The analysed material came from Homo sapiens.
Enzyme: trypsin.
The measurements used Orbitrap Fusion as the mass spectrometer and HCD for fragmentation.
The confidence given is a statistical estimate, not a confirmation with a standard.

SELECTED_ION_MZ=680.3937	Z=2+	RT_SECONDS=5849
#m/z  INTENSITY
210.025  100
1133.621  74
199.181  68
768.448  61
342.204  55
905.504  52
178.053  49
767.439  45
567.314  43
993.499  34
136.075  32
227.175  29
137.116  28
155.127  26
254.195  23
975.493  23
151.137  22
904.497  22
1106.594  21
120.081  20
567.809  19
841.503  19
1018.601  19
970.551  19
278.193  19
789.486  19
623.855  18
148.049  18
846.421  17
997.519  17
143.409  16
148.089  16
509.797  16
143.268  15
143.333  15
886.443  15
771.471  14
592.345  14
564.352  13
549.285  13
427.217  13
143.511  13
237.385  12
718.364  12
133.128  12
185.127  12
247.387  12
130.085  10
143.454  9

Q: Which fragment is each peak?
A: {"y1": 151.137, "y7": 841.503, "y8": 970.551, "y9": 1133.621, "y9++": 567.314, "y10++": 623.855, "b2": 227.175, "y1-H2O": 133.128, "a2": 199.181, "immonium Y": 136.075}

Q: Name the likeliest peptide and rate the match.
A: LLYEALVDC(+57.02)K(+4.03)K(+4.03) [99%]

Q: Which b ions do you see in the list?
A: b2.

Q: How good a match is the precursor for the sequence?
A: A theoretical m/z of 680.3932 puts the error at +0.7 ppm.

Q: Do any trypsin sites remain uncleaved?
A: Missed cleavages: none.